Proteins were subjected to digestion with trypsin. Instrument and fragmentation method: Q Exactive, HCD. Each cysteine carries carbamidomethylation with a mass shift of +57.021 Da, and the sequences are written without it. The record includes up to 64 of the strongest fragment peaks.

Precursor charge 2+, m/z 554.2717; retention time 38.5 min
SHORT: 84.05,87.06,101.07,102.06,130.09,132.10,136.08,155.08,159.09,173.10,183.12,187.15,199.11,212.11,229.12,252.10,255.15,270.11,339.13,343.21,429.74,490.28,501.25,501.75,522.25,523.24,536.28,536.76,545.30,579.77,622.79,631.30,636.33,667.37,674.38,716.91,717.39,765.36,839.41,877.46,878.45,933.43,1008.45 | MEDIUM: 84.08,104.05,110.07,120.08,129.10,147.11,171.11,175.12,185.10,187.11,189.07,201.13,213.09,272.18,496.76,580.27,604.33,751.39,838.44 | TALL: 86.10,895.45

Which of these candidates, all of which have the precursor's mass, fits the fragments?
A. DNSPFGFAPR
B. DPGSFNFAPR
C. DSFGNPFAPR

Best fit: B

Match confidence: high
Assignments: {"87.06": "immonium N", "120.08": "immonium F", "175.12": "y1", "185.10": "a2", "213.09": "b2", "252.10": "b3-H2O", "255.15": "y2-NH3", "270.11": "b3", "272.18": "y2", "339.13": "b4-H2O", "343.21": "y3", "490.28": "y4", "496.76": "y9 2+", "604.33": "y5", "751.39": "y6", "838.44": "y7", "877.46": "y8-H2O", "895.45": "y8", "933.43": "b9"}